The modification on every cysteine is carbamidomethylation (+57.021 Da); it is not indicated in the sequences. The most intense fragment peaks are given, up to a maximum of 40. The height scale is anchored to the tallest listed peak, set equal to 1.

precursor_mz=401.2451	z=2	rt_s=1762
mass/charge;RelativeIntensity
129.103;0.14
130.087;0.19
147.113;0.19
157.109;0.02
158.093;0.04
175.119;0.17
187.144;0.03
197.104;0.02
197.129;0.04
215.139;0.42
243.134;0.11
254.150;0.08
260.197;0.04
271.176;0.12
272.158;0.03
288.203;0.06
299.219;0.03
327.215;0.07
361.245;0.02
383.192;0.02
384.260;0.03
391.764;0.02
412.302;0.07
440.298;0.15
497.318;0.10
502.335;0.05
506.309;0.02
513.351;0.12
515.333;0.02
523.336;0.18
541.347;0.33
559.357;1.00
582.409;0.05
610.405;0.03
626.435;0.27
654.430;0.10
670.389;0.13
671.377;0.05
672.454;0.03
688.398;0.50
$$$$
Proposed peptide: LEGTLLR
How sure: 0.95
PTMs: none
Molecular formula: C35H64N10O11
Monoisotopic mass: 800.4756 Da
Precursor error: +0.1 ppm
Bonds covered: 5 of 6
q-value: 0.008
Source protein: Gap junction alpha-8 protein (GJA8, P48165)
Precursor neutral mass: 800.476 Da
Explained peaks: 157.109 (y1-H2O); 158.093 (y1-NH3); 175.119 (y1); 215.139 (a2); 243.134 (b2); 271.176 (y2-NH3); 272.158 (a3); 288.203 (y2); 383.192 (b4-H2O); 384.260 (y3-NH3); 502.335 (y4); 541.347 (y5-H2O); 559.357 (y5); 670.389 (y6-H2O); 671.377 (y6-NH3); 688.398 (y6)

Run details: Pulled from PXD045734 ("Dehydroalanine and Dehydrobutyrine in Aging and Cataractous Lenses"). This one is from Homo sapiens. Recorded for this sample: material: lens fiber cells; extract: urea-insoluble fraction. Digestion enzyme: trypsin. The peptide ions were fragmented by HCD; the mass spectrometer was Q Exactive.